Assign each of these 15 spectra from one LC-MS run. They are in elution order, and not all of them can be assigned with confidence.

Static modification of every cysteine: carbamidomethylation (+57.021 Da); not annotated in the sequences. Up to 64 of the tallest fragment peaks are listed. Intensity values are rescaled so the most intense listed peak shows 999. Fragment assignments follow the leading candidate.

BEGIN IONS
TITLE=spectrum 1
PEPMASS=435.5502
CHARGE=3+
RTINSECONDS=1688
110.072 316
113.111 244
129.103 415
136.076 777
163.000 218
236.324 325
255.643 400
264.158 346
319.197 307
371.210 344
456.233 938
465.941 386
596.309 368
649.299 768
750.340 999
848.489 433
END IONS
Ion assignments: {"y1-H2O": 129.103, "b4": 456.233, "y5": 649.299, "y6": 750.340}
Possible sequences:
1. GRQNVTNCEVK 0.80

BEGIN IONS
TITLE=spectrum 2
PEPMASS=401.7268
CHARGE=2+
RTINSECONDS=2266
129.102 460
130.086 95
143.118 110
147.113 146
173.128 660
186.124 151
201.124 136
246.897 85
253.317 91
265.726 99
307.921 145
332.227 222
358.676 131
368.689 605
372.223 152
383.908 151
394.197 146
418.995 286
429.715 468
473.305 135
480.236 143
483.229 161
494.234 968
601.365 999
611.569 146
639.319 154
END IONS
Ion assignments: nothing assigned
Possible sequences: no confident match

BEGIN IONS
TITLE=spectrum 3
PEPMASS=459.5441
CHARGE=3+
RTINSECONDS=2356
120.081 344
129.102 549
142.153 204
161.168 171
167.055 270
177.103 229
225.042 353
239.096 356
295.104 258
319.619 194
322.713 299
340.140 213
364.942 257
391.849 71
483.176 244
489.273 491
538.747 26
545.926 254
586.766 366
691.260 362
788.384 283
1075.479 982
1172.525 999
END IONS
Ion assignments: nothing assigned
Possible sequences: none found

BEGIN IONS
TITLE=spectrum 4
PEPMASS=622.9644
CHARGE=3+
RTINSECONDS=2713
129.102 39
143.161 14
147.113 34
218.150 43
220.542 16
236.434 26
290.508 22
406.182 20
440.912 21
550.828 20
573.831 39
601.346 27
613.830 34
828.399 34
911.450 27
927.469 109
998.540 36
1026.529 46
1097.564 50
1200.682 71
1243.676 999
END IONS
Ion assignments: nothing assigned
Possible sequences: unassigned

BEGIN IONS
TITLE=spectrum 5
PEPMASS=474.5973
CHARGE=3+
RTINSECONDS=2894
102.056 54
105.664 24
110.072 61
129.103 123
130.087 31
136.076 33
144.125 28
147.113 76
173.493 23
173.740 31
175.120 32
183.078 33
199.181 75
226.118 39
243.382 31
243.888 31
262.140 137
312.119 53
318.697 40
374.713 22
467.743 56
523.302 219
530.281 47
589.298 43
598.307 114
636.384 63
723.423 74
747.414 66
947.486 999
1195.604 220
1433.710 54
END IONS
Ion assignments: {"immonium H": 110.072, "y1-H2O": 129.103, "y1-NH3": 130.087, "y1": 147.113, "a2": 199.181, "y2": 262.140, "y10-H2O^2": 589.298, "y10^2": 598.307, "y10": 1195.604}
Possible sequences:
1. LLHTLRDVPDDK 0.90
Share of listed intensity explained: 30%; Cleavages seen: 3 of 11; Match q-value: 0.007

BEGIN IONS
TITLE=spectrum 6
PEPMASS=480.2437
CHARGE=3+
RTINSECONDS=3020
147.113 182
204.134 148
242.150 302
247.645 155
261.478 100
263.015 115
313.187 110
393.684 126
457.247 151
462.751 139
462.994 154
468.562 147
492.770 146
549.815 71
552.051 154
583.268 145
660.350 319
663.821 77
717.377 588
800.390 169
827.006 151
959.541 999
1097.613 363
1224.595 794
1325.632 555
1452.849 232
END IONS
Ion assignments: nothing assigned
Possible sequences: no reliable match

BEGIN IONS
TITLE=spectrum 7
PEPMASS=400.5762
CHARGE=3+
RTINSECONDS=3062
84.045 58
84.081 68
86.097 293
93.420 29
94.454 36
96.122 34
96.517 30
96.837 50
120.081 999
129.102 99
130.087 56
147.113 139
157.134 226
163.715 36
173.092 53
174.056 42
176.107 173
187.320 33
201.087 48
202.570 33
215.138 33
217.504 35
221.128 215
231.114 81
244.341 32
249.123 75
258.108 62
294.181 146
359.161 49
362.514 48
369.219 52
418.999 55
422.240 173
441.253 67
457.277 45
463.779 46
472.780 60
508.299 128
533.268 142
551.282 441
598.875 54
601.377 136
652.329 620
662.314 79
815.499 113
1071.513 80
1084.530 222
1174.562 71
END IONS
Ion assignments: {"immonium E-H2O": 84.045, "immonium K-NH3": 84.081, "immonium L/I": 86.097, "y1-H2O": 129.102, "y1-NH3": 130.087, "y1": 147.113, "a2": 157.134, "y9-H2O^2": 463.779, "y9^2": 472.780, "y10^2": 508.299, "y6": 601.377}
Possible sequences:
1. AIAETLVARGAK 0.90
Share of listed intensity explained: 22%; Cleavages seen: 4 of 11; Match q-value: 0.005

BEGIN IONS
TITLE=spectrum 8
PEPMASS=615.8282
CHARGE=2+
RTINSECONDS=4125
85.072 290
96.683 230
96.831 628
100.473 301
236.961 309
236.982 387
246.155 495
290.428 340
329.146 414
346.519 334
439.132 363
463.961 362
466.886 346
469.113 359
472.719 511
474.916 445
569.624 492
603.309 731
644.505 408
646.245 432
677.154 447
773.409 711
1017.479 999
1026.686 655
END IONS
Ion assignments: nothing assigned
Possible sequences: no confident match

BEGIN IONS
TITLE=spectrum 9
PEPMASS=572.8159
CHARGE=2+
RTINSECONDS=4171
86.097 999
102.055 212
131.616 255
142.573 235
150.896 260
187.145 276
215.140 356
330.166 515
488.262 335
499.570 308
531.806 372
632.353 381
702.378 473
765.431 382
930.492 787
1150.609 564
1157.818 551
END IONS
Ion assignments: {"immonium L/I": 86.097, "immonium E": 102.055, "a2": 187.145, "b2": 215.140, "b3": 330.166, "y6": 702.378, "y8": 930.492}
Possible sequences:
1. ITDIITPSER 0.50

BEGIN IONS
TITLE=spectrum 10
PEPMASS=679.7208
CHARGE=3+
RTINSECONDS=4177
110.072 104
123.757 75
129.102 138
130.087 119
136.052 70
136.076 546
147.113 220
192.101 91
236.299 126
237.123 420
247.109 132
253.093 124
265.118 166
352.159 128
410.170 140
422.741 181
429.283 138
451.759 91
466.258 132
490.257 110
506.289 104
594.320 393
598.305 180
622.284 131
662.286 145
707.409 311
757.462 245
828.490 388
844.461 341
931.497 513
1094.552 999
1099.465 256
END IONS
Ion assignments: {"immonium H": 110.072, "y1-H2O": 129.102, "y1-NH3": 130.087, "immonium Y": 136.076, "y1": 147.113, "b2": 253.093, "b3": 352.159, "y4": 429.283, "y8": 757.462, "y9": 828.490, "b17-H2O^2": 844.461}
Possible sequences:
1. DHVTKPVVGYIAGVTAPKGK 0.90
Share of listed intensity explained: 34%; Cleavages seen: 6 of 19; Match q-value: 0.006

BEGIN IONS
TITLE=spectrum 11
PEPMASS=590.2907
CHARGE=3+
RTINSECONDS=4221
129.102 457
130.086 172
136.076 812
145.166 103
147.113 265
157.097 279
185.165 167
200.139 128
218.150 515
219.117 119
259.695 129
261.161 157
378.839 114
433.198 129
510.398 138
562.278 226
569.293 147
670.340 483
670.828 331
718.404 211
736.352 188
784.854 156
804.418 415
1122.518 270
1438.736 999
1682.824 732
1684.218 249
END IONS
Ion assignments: nothing assigned
Possible sequences: no peptide assigned

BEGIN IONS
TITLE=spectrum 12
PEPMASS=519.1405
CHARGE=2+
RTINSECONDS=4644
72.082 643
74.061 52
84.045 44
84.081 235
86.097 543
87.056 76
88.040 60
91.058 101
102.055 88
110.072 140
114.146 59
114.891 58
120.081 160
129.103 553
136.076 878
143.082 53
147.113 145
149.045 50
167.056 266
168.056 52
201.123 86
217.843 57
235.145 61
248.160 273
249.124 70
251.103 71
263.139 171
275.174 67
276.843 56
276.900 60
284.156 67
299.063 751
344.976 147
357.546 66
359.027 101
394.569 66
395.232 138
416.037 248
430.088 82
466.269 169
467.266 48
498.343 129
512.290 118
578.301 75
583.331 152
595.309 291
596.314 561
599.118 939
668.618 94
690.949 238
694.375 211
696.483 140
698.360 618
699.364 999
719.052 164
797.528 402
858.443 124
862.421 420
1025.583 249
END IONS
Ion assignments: nothing assigned
Possible sequences: no peptide assigned
Some peaks fit a peptide that may have been co-isolated: AARVNADYVEAFTK, charge 3, m/z 518.94; its peaks: b2 143.082, y1 147.113, y2 248.160, y3 395.232, y4 466.269, b5 512.290, b6 583.331, y5 595.309, y6 694.375, b7 698.360

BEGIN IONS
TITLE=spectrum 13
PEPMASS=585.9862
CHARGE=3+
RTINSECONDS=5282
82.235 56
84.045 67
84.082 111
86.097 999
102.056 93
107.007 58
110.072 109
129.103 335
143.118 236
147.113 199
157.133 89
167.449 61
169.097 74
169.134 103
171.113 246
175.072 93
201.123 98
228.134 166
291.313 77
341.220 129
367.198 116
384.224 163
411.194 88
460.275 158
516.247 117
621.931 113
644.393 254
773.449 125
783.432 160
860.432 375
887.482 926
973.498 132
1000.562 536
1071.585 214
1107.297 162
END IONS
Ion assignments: nothing assigned
Possible sequences: unidentified

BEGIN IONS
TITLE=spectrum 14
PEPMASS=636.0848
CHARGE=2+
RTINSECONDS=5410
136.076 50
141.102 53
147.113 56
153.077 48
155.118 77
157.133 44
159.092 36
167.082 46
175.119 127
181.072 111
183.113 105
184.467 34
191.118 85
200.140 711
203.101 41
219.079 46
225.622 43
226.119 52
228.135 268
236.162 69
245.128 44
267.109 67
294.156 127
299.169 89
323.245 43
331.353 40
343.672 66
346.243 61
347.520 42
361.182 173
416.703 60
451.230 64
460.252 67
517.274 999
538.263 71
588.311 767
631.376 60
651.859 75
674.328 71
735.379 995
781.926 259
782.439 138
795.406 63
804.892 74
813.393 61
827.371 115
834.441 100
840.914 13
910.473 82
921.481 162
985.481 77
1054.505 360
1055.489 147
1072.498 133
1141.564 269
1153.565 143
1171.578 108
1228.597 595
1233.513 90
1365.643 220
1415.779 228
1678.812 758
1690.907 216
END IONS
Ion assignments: nothing assigned
Possible sequences: not identified

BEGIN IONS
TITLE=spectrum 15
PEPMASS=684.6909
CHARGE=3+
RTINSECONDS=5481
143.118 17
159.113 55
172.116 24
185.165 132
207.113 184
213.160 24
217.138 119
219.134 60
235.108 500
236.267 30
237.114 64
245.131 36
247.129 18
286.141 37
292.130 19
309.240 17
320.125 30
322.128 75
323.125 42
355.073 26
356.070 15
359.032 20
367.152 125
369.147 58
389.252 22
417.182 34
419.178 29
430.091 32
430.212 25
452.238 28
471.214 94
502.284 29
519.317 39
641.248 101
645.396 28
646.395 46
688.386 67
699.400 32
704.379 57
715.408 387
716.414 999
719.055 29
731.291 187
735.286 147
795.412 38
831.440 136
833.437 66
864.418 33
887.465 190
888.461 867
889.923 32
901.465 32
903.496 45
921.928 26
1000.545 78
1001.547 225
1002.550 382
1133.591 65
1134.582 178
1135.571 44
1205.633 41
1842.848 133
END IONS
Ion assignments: nothing assigned
Possible sequences: no confident match

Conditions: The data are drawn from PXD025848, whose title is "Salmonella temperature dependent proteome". The material is from Salmonella enterica subsp. enterica serovar Typhimurium str. 14028S. Sample conditions: strain: 14028s (NCTC 12023); genotype: wild type; material: whole cell lysate; treatment: growth temperature 20 °C; medium: LB medium. The protease used was trypsin. Instrument used: Q Exactive.